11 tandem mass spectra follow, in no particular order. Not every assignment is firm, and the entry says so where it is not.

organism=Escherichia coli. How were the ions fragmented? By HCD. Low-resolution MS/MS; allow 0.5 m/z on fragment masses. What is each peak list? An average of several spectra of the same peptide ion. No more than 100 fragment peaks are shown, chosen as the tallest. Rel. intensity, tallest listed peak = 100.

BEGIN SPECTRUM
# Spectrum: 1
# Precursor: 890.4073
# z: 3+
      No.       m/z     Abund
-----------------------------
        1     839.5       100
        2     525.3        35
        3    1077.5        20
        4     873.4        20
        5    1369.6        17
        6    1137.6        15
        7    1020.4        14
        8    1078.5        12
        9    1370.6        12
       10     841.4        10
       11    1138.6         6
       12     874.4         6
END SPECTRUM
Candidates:
1. YHDADVTAFGYEYGQL(+6)PGC(cam)PAGFK: tentative, 60%
Matched peaks: 873.4 -> b8, 874.4 -> b8 13C, 1020.4 -> b9, 1077.5 -> b10, 1078.5 -> b10 13C, 1137.6 -> y11, 1138.6 -> y11 13C, 1369.6 -> b12, 1370.6 -> b12 13C

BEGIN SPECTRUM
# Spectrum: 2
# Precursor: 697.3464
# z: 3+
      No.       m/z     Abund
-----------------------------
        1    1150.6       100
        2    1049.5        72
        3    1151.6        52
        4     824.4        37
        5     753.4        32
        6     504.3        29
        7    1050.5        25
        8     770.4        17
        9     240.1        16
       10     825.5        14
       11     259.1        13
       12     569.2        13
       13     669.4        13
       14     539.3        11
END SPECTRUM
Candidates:
1. VNANIGNSAVTSSIEEEVEK: fairly confident, 90%
Intensity explained: 84% | Protein match: Phosphomethylpyrimidine synthase (thiC, P30136) | Position in protein: 236-255
Matched peaks: 259.1 -> y2-NH3, 504.3 -> y4, 569.2 -> b6, 770.4 -> b8, 824.4 -> b9-NH3, 825.5 -> b9-NH3 13C, 1049.5 -> y9, 1050.5 -> y9 13C, 1150.6 -> y10, 1151.6 -> y10 13C

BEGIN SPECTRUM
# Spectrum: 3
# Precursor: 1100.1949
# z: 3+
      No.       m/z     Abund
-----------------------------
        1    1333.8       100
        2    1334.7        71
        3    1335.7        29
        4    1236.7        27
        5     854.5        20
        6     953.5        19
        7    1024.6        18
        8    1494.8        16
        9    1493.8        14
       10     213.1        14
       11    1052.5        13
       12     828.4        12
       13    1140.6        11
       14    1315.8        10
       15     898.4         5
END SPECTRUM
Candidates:
1. VFVINPGTPNAEC(cam)GVSYC(cam)PPDAVEATDTAL(+6)K: tentative, 60%
Matched peaks: 828.4 -> b8, 854.5 -> y8, 953.5 -> y9, 1024.6 -> y10, 1236.7 -> y12, 1333.8 -> y13, 1334.7 -> y13 13C, 1493.8 -> y14, 1494.8 -> y14 13C

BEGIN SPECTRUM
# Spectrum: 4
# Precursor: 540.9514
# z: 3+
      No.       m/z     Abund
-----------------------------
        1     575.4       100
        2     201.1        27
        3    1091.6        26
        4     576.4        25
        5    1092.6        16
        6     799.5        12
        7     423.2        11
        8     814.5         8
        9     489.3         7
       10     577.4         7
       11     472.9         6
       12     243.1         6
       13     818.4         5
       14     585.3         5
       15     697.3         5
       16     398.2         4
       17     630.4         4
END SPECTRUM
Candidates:
1. SLSELFMTHPPL(+6)DK: fairly confident, 90%
Intensity explained: 75% | Protein match: Protease HtpX (htpX, P23894) | Position in protein: 268-281
Matched peaks: 201.1 -> b2, 398.2 -> y7-H2O++, 472.9 -> y8++, 575.4 -> y5, 576.4 -> y5 13C, 1091.6 -> y9, 1092.6 -> y9 13C

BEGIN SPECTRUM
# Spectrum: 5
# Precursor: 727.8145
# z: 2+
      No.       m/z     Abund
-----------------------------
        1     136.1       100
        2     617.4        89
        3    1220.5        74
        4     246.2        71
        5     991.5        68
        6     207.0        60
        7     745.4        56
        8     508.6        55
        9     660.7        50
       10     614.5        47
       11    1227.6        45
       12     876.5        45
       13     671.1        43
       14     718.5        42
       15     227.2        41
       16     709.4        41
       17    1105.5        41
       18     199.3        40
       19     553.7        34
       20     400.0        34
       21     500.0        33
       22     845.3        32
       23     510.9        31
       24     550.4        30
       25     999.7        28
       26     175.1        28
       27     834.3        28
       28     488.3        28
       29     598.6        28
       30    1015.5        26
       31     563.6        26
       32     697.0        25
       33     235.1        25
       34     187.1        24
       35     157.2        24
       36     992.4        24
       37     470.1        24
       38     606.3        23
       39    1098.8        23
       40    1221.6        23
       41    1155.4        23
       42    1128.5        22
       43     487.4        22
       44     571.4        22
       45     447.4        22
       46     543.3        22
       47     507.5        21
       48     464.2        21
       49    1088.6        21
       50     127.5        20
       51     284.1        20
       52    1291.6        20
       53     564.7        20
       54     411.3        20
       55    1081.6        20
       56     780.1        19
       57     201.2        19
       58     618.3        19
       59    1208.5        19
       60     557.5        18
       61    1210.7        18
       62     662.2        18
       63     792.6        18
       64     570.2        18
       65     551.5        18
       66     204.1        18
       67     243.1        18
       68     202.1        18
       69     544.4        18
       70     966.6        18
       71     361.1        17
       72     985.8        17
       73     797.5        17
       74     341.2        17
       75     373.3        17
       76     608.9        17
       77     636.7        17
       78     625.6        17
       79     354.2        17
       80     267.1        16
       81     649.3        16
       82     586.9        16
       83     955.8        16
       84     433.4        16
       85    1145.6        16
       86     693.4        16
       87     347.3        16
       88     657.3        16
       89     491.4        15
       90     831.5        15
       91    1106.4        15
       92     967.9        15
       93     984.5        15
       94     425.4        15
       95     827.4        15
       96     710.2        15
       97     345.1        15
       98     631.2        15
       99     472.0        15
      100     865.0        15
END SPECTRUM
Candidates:
1. YANN(deam)DMQELEAR: tentative, 55%
2. YAN(deam)NDMQELEAR: tentative, 40%
Same sequence; the site is what is uncertain.
Protein match: 2-amino-3-ketobutyrate coenzyme A ligase (kbl, P0AB77) | Position in protein: 153-164
Matched peaks, assuming the first: 157.2 -> y1-H2O, 175.1 -> y1, 207.0 -> a2, 235.1 -> b2, 246.2 -> y2, 373.3 -> y6++, 464.2 -> b4, 488.3 -> y4, 553.7 -> y9++, 617.4 -> y5, 618.3 -> y5 13C, 718.5 -> parent-H2O++, 745.4 -> y6, 876.5 -> y7, 991.5 -> y8, 992.4 -> y8 13C, 1220.5 -> y10, 1221.6 -> y10 13C, 1291.6 -> y11

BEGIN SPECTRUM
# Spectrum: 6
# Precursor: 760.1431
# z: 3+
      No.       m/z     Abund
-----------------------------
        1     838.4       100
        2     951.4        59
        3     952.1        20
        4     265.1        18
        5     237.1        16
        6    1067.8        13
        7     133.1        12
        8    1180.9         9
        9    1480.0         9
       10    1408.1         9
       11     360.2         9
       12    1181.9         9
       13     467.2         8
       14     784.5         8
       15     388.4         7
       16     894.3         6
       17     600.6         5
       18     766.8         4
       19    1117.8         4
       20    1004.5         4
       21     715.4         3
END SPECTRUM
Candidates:
1. YTIPEPVAGGLLVALALLVLKK: fairly confident, 90%
Intensity explained: 84% | Protein match: Sodium/glutamate symporter (gltS, P0AER8) | Position in protein: 33-54
Matched peaks: 133.1 -> b2++, 237.1 -> a2, 265.1 -> b2, 360.2 -> b3-H2O, 388.4 -> y3, 600.6 -> y5, 766.8 -> y7-H2O, 784.5 -> y7, 838.4 -> y17++, 951.4 -> y19++, 1067.8 -> y10, 1180.9 -> y11, 1181.9 -> y11 13C, 1408.1 -> y14

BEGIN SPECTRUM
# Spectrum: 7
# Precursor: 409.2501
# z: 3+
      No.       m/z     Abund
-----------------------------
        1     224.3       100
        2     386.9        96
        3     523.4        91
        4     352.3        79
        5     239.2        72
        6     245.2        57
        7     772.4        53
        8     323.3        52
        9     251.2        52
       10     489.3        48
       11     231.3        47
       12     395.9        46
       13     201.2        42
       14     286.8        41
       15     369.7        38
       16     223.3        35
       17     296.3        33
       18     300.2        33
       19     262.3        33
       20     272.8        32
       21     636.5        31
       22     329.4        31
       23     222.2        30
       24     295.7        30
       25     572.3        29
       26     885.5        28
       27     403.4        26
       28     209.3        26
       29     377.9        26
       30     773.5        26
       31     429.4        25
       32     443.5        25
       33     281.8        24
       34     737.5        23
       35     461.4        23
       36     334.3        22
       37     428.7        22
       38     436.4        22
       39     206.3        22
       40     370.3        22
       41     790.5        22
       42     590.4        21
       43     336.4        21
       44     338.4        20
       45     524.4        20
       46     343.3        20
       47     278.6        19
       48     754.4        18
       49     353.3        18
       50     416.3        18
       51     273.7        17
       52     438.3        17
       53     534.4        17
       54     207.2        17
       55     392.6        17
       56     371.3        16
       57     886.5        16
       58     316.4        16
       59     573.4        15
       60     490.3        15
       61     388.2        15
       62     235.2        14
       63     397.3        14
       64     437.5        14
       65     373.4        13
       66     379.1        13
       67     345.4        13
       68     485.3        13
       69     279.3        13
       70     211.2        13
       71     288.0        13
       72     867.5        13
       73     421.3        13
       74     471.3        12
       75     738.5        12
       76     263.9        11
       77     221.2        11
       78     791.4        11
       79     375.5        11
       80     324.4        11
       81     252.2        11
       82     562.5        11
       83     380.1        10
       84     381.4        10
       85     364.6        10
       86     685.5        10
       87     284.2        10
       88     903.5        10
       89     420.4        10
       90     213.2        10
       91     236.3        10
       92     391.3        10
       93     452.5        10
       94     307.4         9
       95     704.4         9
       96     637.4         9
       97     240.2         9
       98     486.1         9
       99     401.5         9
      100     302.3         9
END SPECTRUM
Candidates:
1. THLHTLSL(+6)VAK: confident, 99%
Intensity explained: 29% | Protein match: Nitrogen regulatory protein (ptsN, P69829) | Position in protein: 119-129
Matched peaks: 211.2 -> a2, 221.2 -> b2-H2O, 239.2 -> b2, 245.2 -> b4++, 262.3 -> y5++, 295.7 -> b5++, 334.3 -> b3-H2O, 352.3 -> b3 or b6++, 395.9 -> b7++, 436.4 -> y4, 471.3 -> b4-H2O, 489.3 -> b4, 490.3 -> b4 13C, 523.4 -> y5, 524.4 -> y5 13C, 590.4 -> b5, 636.5 -> y6, 637.4 -> y6 13C, 737.5 -> y7, 738.5 -> y7 13C, 790.5 -> b7, 791.4 -> b7 13C

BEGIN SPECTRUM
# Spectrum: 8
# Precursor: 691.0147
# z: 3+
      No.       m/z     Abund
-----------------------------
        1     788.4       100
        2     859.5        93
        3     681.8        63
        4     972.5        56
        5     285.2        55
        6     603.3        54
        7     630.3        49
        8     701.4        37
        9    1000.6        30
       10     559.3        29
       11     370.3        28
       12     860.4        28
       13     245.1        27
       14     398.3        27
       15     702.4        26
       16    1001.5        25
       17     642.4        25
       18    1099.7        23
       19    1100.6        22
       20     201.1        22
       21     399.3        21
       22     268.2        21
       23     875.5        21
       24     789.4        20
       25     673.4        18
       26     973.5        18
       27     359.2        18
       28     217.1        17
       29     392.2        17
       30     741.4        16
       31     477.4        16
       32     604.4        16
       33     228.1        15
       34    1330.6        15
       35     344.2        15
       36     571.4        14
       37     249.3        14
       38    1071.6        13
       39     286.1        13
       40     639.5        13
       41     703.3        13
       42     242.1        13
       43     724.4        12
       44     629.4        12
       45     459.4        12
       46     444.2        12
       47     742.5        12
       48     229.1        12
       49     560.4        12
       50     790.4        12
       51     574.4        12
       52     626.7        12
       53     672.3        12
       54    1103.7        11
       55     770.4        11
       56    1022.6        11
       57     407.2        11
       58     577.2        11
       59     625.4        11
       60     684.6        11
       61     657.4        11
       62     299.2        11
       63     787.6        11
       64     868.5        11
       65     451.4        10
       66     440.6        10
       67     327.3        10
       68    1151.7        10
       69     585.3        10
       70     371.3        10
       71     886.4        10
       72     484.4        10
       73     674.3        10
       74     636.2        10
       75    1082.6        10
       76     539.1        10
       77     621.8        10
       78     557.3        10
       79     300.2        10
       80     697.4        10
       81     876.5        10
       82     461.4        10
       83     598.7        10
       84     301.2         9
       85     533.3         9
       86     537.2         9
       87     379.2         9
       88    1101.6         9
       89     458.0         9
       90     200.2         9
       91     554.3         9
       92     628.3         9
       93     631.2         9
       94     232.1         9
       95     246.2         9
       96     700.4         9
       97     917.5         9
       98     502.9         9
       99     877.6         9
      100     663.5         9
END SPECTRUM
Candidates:
1. VANLPFVGSDVL(+6)ASAAC(cam)MDK: fairly confident, 90%
Intensity explained: 20% | Protein match: D-alanine--D-alanine ligase A (ddlA, P0A6J8) | Position in protein: 122-141
Matched peaks: 268.2 -> b3-NH3, 285.2 -> b3, 370.3 -> a4, 398.3 -> b4, 642.4 -> b6, 724.4 -> b15++ or b7-NH3, 741.4 -> b7, 868.5 -> b9-NH3, 972.5 -> y9, 973.5 -> y9 13C, 1000.6 -> b10, 1071.6 -> y10, 1099.7 -> b11, 1330.6 -> y13

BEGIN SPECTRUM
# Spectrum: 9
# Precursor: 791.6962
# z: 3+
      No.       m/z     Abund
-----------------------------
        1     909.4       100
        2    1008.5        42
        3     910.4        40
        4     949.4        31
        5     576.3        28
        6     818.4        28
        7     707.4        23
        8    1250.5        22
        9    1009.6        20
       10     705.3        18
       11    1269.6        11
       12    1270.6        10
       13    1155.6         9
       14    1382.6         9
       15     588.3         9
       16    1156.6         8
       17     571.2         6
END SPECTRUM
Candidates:
1. TSDVNAAPGYQNFVGFETGAN(deam)GR: fairly confident, 90%
Intensity explained: 80% | Protein match: Colicin I receptor (cirA, P17315) | Position in protein: 491-513
Matched peaks: 571.2 -> b6-NH3, 576.3 -> y6, 588.3 -> b6, 705.3 -> y7, 909.4 -> y9, 910.4 -> y9 13C, 949.4 -> b18++, 1008.5 -> y10, 1009.6 -> y10 13C, 1155.6 -> y11, 1156.6 -> y11 13C, 1269.6 -> y12, 1270.6 -> y12 13C

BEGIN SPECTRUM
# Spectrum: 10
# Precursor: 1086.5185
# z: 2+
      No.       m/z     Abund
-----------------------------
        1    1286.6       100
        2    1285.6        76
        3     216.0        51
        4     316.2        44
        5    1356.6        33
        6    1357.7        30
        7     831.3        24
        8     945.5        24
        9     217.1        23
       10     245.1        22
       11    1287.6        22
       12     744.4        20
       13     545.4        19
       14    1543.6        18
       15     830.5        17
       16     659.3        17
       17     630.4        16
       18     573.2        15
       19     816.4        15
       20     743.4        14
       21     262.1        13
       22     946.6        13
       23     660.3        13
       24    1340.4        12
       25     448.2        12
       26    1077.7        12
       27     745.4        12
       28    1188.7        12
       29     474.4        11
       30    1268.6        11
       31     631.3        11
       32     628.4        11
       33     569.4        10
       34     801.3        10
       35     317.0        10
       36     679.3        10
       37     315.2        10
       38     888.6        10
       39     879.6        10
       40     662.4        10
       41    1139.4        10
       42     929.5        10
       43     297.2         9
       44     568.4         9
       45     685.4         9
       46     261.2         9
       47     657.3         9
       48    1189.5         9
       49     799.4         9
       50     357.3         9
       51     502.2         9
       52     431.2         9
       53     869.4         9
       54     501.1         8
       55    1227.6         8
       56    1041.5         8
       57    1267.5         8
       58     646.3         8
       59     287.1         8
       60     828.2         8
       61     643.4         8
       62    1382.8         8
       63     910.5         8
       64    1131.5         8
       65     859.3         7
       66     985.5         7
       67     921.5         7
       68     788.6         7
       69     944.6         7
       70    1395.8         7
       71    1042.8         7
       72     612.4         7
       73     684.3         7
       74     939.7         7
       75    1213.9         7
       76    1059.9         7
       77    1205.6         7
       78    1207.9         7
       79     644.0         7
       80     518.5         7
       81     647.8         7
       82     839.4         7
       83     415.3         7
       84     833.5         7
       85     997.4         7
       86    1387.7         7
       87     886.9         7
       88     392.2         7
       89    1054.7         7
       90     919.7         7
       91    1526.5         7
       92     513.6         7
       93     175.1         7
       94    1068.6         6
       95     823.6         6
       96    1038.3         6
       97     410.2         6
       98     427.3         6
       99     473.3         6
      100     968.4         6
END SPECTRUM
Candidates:
1. SQVPFAWAPGWNSPQAWN(deam)K: fairly confident, 95%
Intensity explained: 40% | Protein match: NADH-quinone oxidoreductase subunit G (nuoG, P33602) | Position in protein: 749-767
Matched peaks: 216.0 -> b2, 245.1 -> y2-NH3, 262.1 -> y2, 287.1 -> a3, 297.2 -> b3-H2O, 315.2 -> b3, 431.2 -> y3-NH3, 448.2 -> y3, 502.2 -> y4-NH3, 612.4 -> b6-H2O, 630.4 -> b6, 643.4 -> y11++, 744.4 -> y6, 745.4 -> y6 13C, 799.4 -> b7-NH3, 816.4 -> b7, 831.3 -> y7, 869.4 -> b8-H2O, 929.5 -> y16++, 945.5 -> y8, 946.6 -> y8 13C, 1041.5 -> b10, 1077.7 -> parent-H2O++, 1131.5 -> y9, 1188.7 -> y10, 1189.5 -> y10 13C, 1227.6 -> b11, 1267.5 -> y11-H2O, 1285.6 -> y11, 1356.6 -> y12, 1357.7 -> y12 13C

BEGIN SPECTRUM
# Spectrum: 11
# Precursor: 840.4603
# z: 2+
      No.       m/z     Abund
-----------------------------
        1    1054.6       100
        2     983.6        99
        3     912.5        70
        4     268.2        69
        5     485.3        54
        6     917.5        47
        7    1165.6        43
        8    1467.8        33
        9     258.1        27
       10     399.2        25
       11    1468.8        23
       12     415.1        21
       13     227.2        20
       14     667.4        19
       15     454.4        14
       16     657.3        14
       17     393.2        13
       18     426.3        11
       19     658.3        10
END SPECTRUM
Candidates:
1. VLPGMQAAFVDIGL(+6)DK: fairly confident, 90%
Intensity explained: 54% | Protein match: Ribonuclease G (rng, P0A9J0) | Position in protein: 49-64
Matched peaks: 657.3 -> y12++, 912.5 -> y8, 983.6 -> y9, 1054.6 -> y10, 1165.6 -> y11-NH3, 1467.8 -> y14, 1468.8 -> y14 13C